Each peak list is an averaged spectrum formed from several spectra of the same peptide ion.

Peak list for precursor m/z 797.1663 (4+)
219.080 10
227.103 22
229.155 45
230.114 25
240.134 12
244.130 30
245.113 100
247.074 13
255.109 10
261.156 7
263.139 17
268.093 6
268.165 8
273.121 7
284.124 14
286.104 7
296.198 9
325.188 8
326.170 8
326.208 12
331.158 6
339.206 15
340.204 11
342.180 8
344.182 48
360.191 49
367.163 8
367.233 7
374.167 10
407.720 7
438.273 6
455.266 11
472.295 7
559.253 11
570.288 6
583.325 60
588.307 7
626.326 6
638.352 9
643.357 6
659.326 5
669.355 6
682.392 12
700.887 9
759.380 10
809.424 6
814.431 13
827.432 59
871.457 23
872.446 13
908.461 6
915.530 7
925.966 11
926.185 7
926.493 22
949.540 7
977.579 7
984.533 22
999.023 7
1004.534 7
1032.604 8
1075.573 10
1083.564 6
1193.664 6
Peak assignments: 261.156 -> y(2); 814.431 -> y(7); 407.720 -> y(7) 2+; 871.457 -> y(8); 984.533 -> y(9); 247.074 -> b(2); 559.253 -> b(5); 759.380 -> b(7); 1083.564 -> b(10); 244.130 -> y(2)-NH3; 219.080 -> a(2); 872.446 -> y(8) iso1
Candidate: DMAQLVTPNITLINTM(ox)TNTILGPEEVVNK
How sure: fairly high
Close rivals: none close
Theoretical neutral mass: 3184.6360 Da
Share of listed intensity explained: 17%
Bond coverage: 8 of 28
From protein: DNA polymerase I (polA, P00582)
Organism: Escherichia coli
Order not fixed by the main ion series: D1-M2, A3-L5, V6-T7, P8-I10, T11-I20, P23-V27, N28-K29

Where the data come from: This one is from Escherichia coli. Precursors were fragmented using HCD.